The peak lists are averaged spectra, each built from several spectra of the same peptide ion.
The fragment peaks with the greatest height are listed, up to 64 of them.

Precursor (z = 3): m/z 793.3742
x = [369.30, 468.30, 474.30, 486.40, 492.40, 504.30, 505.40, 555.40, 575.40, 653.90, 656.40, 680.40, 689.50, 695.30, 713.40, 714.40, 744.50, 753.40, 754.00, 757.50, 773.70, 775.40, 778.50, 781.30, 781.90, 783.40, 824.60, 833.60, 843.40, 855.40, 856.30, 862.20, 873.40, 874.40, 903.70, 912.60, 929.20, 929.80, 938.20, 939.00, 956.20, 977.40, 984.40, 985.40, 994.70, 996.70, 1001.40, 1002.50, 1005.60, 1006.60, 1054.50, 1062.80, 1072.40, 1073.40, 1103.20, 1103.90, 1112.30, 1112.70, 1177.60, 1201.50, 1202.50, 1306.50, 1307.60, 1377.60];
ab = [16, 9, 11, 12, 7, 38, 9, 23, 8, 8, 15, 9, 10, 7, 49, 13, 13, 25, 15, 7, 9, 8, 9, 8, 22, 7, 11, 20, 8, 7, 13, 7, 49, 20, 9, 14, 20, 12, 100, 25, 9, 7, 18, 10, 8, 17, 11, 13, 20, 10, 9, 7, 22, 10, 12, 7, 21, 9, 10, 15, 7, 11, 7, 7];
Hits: {"FDKLPGFGDSIEAQC[+57.0215]GTSVNVH": "near certain"}
Chemical formula: C103H156N28O35S; Calculated mass: 2377.1009 Da; Bonds covered: 14 of 21; Organism: Gallus gallus; Order taken from the database: F1-K3, P5-D9, S10-I11
Peaks accounted for: 369.30 (y3); 468.30 (y4); 555.40 (y5); 656.40 (y6); 713.40 (y7); 873.40 (y8); 1001.40 (y9); 1072.40 (y10); 1201.50 (y11); 938.20 (y18²⁺); 994.70 (y19²⁺); 504.30 (b4); 977.40 (b9); 1177.60 (b11); 653.90 (b12²⁺); 1377.60 (b13); 689.50 (b13²⁺); 753.40 (b14²⁺); 833.60 (b15²⁺); 862.20 (b16²⁺); 912.60 (b17²⁺); 956.20 (b18²⁺); 1005.60 (b19²⁺); 1062.80 (b20²⁺); 1112.30 (b21²⁺); 695.30 (y7-H2O); 855.40 (y8-H2O); 984.40 (y9-NH3); 1054.50 (y10-H2O); 778.50 (y15-H2O²⁺); 680.40 (b13-H2O²⁺); 824.60 (b15-H2O²⁺); 996.70 (b19-H2O²⁺); 1103.20 (b21-H2O²⁺); 744.50 (b14-H2O²⁺ or y21³⁺); 505.40 (b4 iso1); 714.40 (y7 iso1); 874.40 (y8 iso1); 985.40 (y9-NH3 iso1); 1073.40 (y10 iso1); 1202.50 (y11 iso1)

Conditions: Organism of origin: Gallus gallus. Fragmentation mode: CID. The fragment scans are low resolution (about ±0.5 m/z).